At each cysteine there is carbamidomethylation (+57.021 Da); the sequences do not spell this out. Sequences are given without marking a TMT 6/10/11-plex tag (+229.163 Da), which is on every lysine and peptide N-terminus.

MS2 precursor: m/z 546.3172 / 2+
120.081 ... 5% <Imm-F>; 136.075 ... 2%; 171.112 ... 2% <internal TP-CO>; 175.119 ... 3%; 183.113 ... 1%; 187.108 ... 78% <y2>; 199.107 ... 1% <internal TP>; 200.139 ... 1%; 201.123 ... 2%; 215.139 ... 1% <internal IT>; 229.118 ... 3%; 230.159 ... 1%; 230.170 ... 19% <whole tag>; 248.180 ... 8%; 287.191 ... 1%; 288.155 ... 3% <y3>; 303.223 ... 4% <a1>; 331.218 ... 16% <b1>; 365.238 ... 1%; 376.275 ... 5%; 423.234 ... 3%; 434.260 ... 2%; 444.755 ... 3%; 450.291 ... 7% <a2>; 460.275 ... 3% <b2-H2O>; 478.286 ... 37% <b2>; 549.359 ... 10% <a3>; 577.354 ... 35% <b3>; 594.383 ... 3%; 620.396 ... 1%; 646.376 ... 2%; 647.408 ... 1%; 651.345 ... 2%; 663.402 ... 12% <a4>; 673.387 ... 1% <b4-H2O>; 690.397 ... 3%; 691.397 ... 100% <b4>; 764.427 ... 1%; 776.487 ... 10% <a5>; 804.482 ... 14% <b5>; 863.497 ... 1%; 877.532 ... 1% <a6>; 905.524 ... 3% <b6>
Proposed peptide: TFVNITPA
Confidence: firm, 98%
PTMs: only the fixed ones; Formula: C48[13C]4H83N10[15N]O14; Calculated mass: 1090.6226 Da; Error: -2.5 ppm; Organism: Homo sapiens; Cleavage: one end was not made by the enzyme; Order not fixed by the main ion series: P7-A8

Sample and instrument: Taxonomy: Homo sapiens. Experimental condition: material: lung tissue; clinical group: never-smoker lung adenocarcinoma without EGFR or ALK alteration; extract: tryptic peptides, high-pH reversed-phase fraction, global proteome; fraction: 12. Proteolytic enzyme: trypsin. Acquisition details: instrument Q Exactive, fragmentation HCD.